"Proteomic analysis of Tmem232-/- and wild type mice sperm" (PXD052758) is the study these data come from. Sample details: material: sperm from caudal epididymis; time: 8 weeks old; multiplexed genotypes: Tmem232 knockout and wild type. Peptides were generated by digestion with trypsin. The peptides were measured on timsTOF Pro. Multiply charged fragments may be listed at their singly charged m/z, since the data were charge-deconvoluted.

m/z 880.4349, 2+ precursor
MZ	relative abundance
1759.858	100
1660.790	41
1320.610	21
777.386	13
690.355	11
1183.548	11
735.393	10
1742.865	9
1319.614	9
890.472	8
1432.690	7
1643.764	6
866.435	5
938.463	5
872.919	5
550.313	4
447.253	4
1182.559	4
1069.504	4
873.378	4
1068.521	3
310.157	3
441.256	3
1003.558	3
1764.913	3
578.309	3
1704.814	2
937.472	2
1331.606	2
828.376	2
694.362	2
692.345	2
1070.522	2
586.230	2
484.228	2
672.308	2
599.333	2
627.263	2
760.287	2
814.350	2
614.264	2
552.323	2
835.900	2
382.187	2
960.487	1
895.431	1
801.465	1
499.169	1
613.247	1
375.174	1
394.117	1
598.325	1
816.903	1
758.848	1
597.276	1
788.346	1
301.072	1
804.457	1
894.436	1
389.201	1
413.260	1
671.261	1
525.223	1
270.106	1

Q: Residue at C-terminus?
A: R, that is, arginine.

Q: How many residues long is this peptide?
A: Residue count: 14.

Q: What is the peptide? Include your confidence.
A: VPMIHNMAMHYLFR - 0.99

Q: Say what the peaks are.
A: 1759.858 p, 1660.790 y13, 735.393 y5, 1319.614 y10, 1432.690 y11, 1643.764 y13-NH3, 866.435 y6, 550.313 a5, 1182.559 y9, 1068.521 y8, 310.157 b3-H2O, 441.256 b4, 578.309 b5, 937.472 y7, 692.345 b6, 598.325 y4, 894.436 b8, 413.260 a4

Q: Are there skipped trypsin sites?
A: None.